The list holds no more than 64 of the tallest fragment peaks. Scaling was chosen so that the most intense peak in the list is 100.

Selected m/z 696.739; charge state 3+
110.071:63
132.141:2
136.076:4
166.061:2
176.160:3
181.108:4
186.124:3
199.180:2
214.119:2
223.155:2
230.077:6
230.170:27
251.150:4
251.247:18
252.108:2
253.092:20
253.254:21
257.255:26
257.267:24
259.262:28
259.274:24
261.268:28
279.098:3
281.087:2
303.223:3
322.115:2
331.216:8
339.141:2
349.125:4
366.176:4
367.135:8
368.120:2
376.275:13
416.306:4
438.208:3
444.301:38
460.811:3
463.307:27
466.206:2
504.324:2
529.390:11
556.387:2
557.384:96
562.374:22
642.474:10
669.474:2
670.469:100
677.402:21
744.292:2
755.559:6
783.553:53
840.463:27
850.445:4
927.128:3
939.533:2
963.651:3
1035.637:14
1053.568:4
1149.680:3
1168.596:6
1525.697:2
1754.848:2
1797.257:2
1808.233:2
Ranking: {"[+229.1629]-TLIIIHDNVYDVSK[+229.1629]": "99%"}
PTMs: a TMT 6/10/11-plex tag on the N-terminus and a TMT 6/10/11-plex tag on K14 | Elemental formula: C90[13C]8H160N20[15N]2O27 | Calculated mass: 2087.2032 Da | Explained intensity: 73% | Bond coverage: 13 of 13 | Precursor neutral mass: 2087.195 Da
Fragment assignments: 376.275 [y1], 463.307 [y2], 562.374 [y3], 677.402 [y4], 840.463 [y5], 939.533 [y6], 1053.568 [y7], 1168.596 [y8], 331.216 [b1], 444.301 [b2], 557.384 [b3], 670.469 [b4], 783.553 [b5], 460.811 [b6++], 1035.637 [b7], 1149.680 [b8], 303.223 [a1], 416.306 [a2], 529.390 [a3], 642.474 [a4], 755.559 [a5], 186.124 [int NV-CO], 214.119 [int NV], 223.155 [int IH-CO], 230.077 [int DN], 251.150 [int IH], 253.092 [int HD], 279.098 [int YD], 366.176 [int IHD], 367.135 [int HDN], 466.206 [int HDNV], 110.071 [immonium H], 136.076 [immonium Y], 230.170 [intact tag]

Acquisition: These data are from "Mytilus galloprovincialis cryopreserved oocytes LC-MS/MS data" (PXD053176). The biological material was derived from Mytilus galloprovincialis. Sample details: material: oocytes; multiplexed conditions: seawater control, DMSO 1.5 M, ethylene glycol 1.5 M, each cryoprotectant with flash freezing or monitored slow freezing; fraction: 5. The proteins had been digested by trypsin. The data come from LTQ Orbitrap Elite.